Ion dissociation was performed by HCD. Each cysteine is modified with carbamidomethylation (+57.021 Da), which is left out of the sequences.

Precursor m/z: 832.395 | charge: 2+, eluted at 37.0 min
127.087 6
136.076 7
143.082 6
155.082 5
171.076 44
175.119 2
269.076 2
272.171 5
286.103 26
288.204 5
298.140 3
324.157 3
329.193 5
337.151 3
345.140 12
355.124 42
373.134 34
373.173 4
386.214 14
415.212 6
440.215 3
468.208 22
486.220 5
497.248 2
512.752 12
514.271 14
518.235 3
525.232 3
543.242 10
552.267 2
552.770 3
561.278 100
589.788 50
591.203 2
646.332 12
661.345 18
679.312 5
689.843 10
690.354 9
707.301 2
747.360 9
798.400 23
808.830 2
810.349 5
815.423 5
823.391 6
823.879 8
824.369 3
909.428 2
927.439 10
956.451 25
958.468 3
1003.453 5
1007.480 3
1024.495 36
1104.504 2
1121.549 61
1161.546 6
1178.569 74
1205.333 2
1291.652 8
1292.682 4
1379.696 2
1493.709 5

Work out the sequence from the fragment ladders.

In neutral form, the 2+ precursor at m/z 832.395 has a mass of 1662.775 Da.

Here is the y series, read from the C-terminus and starting from water plus a proton (19.018):
y1 175.119: +156.101 = R
y2 272.171: +97.052 = P
y3 329.193: +57.022 = G
y4 386.214: +57.021 = G
y5 514.271: +128.057 = Q
y6 661.345: +147.074 = F
y7 798.400: +137.055 = H
y8 927.439: +129.039 = E
y9 1024.495: +97.056 = P
y10 1121.549: +97.054 = P
y11 1178.569: +57.020 = G
y12 1291.652: +113.083 = L/I
y14 1493.709: +202.057 = possibly D + S (order not shown)
End of the y ladder to MH+: 170.07 = Q with the terminal +42.01

b series, N-terminal residue first, counted from a proton (1.007):
b1 171.076: +170.069 = Q with the terminal +42.01
b2 286.103: +115.027 = D
b3 373.134: +87.031 = S
b4 486.220: +113.086 = L/I
b5 543.242: +57.022 = G
b ion 1003.453: +460.211 = a gap that this step does not resolve

Spectrum assigned to [+42.0106]-QDSLGPPEHFQGGPR (calc. 1662.775 Da). The ladders do not distinguish L from I.

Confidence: 0.99
Assigned peaks: y10++ at 561.278 | y11+ at 1178.569 | y10+ at 1121.549 | y11++ at 589.788 | b1+ at 171.076 | b3-H2O+ at 355.124 | y9+ at 1024.495 | b3+ at 373.134 | b2+ at 286.103 | y7+ at 798.400 | b4-H2O+ at 468.208 | y6+ at 661.345 | y4+ at 386.214 | y5+ at 514.271 | y9++ at 512.752 | y12++ at 646.332 | a3+ at 345.140 | y13++ at 689.843 | y8+ at 927.439 | b5+ at 543.242 | y14++ at 747.360 | y12+ at 1291.652 | precursor-NH3++ at 823.879 | y11-NH3+ at 1161.546 | a1+ at 143.082 | int(GP-CO) at 127.087 | precursor-H2O++ at 823.391 | int(GP) at 155.082 | y14+ at 1493.709 | y2+ at 272.171 | b4+ at 486.220 | b9+ at 1003.453 | y3+ at 329.193 | int(DSLG) at 373.173 | y10-NH3++ at 552.770 | b5-H2O+ at 525.232 | int(PPE) at 324.157 | y8-H2O+ at 909.428 | y1+ at 175.119 | y10-H2O++ at 552.267 | b2-NH3+ at 269.076 | y5-NH3+ at 497.248